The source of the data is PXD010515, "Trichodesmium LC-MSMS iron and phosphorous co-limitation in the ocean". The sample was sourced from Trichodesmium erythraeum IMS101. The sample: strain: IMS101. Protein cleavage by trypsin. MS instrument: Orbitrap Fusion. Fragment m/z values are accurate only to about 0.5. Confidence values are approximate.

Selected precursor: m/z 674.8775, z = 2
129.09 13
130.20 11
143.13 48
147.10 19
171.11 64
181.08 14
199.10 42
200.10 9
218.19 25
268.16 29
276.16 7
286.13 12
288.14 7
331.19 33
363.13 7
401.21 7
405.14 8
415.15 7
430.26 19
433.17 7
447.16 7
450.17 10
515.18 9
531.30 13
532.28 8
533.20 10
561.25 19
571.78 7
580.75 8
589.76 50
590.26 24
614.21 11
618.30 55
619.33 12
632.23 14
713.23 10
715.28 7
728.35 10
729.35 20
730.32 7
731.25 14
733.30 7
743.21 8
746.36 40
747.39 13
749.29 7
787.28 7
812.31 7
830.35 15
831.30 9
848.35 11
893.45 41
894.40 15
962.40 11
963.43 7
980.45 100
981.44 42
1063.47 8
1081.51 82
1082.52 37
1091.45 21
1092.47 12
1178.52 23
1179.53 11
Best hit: GIPTSFQSTVLAK (99%)
Mods: none; Molecular formula: C61H101N15O19; Precursor mass error: +0.5 ppm; Explained intensity: 71%; Bonds covered: 11 of 12; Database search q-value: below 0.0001; Source protein: Ribose-5-phosphate isomerase A (rpiA, Q111U2); Location: 58-70; Organism: Trichodesmium erythraeum; Observed mass: 1347.740 Da
Matched peaks: 129.09 is y1-H2O | 143.13 is a2 | 147.10 is y1 | 171.11 is b2 | 218.19 is y2 | 268.16 is b3 | 331.19 is y3 | 430.26 is y4 | 447.16 is y8++ | 531.30 is y5 | 580.75 is y11-H2O++ | 589.76 is y11++ | 618.30 is y6 | 619.33 is y6 isotope | 713.23 is b7-H2O | 728.35 is y7-H2O | 729.35 is y7-NH3 | 730.32 is y7-NH3 isotope | 731.25 is b7 | 746.36 is y7 | 747.39 is y7 isotope | 893.45 is y8 | 894.40 is y8 isotope | 962.40 is y9-H2O | 980.45 is y9 | 981.44 is y9 isotope | 1063.47 is y10-H2O | 1081.51 is y10 | 1082.52 is y10 isotope | 1178.52 is y11 | 1179.53 is y11 isotope